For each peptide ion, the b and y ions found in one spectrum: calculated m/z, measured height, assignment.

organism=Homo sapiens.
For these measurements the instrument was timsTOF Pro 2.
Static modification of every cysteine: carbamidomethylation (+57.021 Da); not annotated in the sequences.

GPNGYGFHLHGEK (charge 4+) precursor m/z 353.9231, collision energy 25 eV
333.177[88] <y3> / 462.738[74] <y8^2+> /
470.236[100] <y4> / 583.320[57] <y5> /
720.379[67] <y6>

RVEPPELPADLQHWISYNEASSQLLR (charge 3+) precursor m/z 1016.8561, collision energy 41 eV
385.219[33] <b3> / 616.378[31] <y5> /
673.359[57] <b12^2+> / 703.410[40] <y6> /
708.367[42] <b6> / 774.447[7] <y7> /
852.429[6] <y14^2+> / 891.470[48] <b15^2+> /
1016.518[83] <b17^2+> / 1017.532[100] <y9> /
1104.568[7] <b10> / 1114.558[60] <y19^2+> /
1180.596[51] <y10> / 1217.652[35] <b11> /
1267.628[15] <y11> / 1345.711[31] <b12> /
1380.712[41] <y12> / 1566.791[35] <y13>

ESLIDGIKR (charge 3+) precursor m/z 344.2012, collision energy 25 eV
294.677[45] <y5^2+> / 303.214[36] <y2> /
351.219[47] <y6^2+> / 407.761[49] <y7^2+> /
416.298[18] <y3> / 473.319[31] <y4> /
558.277[21] <b5> / 588.346[100] <y5> /
701.430[56] <y6>

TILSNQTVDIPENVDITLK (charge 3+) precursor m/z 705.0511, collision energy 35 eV
260.197[19] <y2> / 328.223[17] <b3> /
361.245[30] <y3> / 474.329[19] <y4> /
514.785[52] <y9^2+> / 529.298[17] <b5> /
571.327[17] <y10^2+> / 589.356[17] <y5> /
657.357[26] <b6> / 688.424[15] <y6> /
758.404[15] <b7> / 802.467[16] <y7> /
857.473[7] <b8> / 931.509[23] <y8> /
972.500[28] <b9> / 1028.562[100] <y9> /
1085.584[19] <b10> / 1141.646[5] <y10> /
1256.673[35] <y11> / 1355.742[36] <y12>

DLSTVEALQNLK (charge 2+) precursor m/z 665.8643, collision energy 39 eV
229.118[10] <b2> / 260.197[22] <y2> /
316.150[13] <b3> / 374.240[21] <y3> /
417.198[16] <b4> / 502.298[19] <y4> /
615.382[18] <y5> / 645.309[12] <b6> /
686.420[18] <y6> / 716.346[28] <b7> /
815.462[100] <y7> / 914.531[77] <y8> /
957.489[11] <b9> / 1015.578[42] <y9> /
1071.532[9] <b10> / 1102.610[44] <y10> /
1184.616[10] <b11> / 1215.694[13] <y11>

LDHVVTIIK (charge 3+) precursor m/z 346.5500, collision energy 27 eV
260.197[100] <y2> / 366.177[37] <b3> /
373.281[33] <y3> / 405.266[61] <y7^2+> /
465.246[56] <b4> / 474.329[37] <y4> /
564.314[32] <b5> / 573.397[35] <y5> /
665.362[18] <b6> / 672.465[26] <y6>